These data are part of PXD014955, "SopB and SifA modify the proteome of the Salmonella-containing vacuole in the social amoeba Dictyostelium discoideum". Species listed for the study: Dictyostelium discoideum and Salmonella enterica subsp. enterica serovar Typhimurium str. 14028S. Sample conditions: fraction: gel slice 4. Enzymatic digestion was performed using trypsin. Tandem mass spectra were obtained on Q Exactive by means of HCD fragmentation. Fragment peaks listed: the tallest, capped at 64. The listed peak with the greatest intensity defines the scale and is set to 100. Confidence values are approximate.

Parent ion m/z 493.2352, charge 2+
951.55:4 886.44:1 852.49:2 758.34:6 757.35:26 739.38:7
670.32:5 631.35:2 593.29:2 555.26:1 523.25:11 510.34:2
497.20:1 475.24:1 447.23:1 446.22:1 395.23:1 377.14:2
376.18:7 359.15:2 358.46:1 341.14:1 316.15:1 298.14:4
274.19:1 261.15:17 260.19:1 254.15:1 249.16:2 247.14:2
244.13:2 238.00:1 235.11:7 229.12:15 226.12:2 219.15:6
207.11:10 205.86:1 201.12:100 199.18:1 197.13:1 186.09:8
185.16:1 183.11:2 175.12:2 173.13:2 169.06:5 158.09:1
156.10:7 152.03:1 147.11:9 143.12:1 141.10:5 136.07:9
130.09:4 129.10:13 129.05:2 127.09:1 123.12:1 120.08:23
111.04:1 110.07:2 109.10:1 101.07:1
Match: DISFFDNK, 0.99
Modifications: none
Molecular formula: C45H64N10O15
Precursor error: +0.6 ppm
Bonds covered: 6 of 7
Protein: Myosin-K heavy chain (myoK, Q9XXV8)
Residues: 564-571
Species: Dictyostelium discoideum
Neutral mass: 984.456 Da
Peak labels:
147.11 y1
261.15 y2
376.18 y3
523.25 y4
670.32 y5
757.35 y6
229.12 b2
316.15 b3
129.10 y1-18
130.09 y1-17
244.13 y2-17
359.15 y3-17
298.14 b3-18
201.12 a2
207.11 internal SF-28
235.11 internal SF
377.14 internal FDN
120.08 imm(F)